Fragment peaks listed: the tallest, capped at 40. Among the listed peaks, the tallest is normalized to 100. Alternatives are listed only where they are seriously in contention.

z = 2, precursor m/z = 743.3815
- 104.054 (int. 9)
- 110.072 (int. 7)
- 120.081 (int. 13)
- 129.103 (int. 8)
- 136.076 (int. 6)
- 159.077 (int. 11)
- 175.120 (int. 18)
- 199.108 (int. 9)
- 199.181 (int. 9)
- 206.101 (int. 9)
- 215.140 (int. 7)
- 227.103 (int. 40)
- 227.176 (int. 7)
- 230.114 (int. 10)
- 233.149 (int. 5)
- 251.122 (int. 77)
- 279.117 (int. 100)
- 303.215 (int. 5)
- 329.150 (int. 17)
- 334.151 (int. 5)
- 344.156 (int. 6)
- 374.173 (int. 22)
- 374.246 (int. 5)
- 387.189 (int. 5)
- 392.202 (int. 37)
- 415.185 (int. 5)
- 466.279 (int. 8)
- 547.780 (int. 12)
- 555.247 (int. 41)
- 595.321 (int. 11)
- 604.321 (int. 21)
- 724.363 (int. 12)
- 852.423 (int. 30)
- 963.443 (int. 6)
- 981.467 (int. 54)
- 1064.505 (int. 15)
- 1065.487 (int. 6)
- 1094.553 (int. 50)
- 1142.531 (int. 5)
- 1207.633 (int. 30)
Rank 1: MFILEQEEYKR
Certainty: 99%
Formula: C67H104N16O20S; Monoisotopic mass: 1484.7334 Da; Mass error: +10.2 ppm; Intensity explained: 68%; Backbone bonds with an ion: 9 of 10; Protein: Uncharacterized protein (NEMVEDRAFT_v1g93924, A7RUG0); Neutral mass: 1484.748 Da; Specificity: one end was not made by the enzyme; Residues the ladder does not order: M1-F2
Assigned peaks: 279.117 [b2]; 251.122 [a2]; 981.467 [y7]; 1094.553 [y8]; 392.202 [b3]; 852.423 [y6]; 1207.633 [y9]; 604.321 [y9^2]; 175.120 [y1]; 120.081 [imm(F)]; 724.363 [y5]; 547.780 [y8^2]; 595.321 [y4]; 104.054 [imm(M)]; 199.181 [int IL-CO]; 466.279 [y3]; 227.176 [int IL]; 136.076 [imm(Y)]; 303.215 [y2]; 374.246 [int FIL]

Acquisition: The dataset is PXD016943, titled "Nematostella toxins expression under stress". Species of origin: Nematostella vectensis. The sample: material: whole polyps (3 females pooled); strain: North Carolina population; treatment: control (20 °C, normal conditions). The proteins underwent trypsin digestion. For these measurements the instrument was Q Exactive and fragmentation was done by HCD.